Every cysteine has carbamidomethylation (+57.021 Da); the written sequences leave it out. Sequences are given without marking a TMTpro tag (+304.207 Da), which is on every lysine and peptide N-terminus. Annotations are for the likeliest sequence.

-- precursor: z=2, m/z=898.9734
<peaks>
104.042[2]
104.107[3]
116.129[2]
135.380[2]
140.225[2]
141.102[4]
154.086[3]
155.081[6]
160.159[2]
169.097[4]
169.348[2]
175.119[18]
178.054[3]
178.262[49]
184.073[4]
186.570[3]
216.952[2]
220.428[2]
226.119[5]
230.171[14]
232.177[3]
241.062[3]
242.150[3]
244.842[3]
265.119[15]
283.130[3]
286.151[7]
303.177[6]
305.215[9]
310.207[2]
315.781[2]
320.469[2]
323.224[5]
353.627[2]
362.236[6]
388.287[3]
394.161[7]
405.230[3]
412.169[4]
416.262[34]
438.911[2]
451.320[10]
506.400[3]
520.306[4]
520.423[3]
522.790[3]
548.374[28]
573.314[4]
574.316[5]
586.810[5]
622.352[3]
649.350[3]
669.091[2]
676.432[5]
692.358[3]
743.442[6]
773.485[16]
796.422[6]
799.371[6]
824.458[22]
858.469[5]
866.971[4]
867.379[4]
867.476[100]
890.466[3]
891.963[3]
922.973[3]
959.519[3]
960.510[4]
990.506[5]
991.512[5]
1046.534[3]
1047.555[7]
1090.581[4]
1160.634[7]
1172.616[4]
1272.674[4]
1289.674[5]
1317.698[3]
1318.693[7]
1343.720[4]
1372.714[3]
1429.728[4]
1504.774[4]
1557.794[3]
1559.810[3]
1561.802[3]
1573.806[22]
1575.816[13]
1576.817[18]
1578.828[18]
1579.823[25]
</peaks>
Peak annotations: 175.119 y1, 303.177 y2, 416.262 y3, 743.442 y6, 959.519 y8, 362.236 b1, 286.151 y2-17, 574.316 b3-64, 990.506 b7-64, 866.971 precursor-64^2, 890.466 precursor-17^2, 305.215 cleaved tag, 991.512 b7-64 13C
Call: GM(+15.99)ELSSEVLDIQR (0.90)
Modified residues: oxidation on M2
Calculated mass: 1795.9311 Da
Bonds covered: 6 of 12
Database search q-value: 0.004
From protein: Nebulette (Nebl, Q0II04)
Residues: 389-401
Protein's organism: Mus musculus
Residues whose order the peaks leave open: M2-S5, S6-E7, V8-D10

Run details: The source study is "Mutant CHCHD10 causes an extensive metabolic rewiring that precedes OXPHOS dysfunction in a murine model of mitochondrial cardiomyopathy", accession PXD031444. The sample was sourced from Mus musculus. Experimental condition: material: heart. Enzyme: trypsin. The measurements used Orbitrap Fusion Lumos as the mass spectrometer and HCD for fragmentation.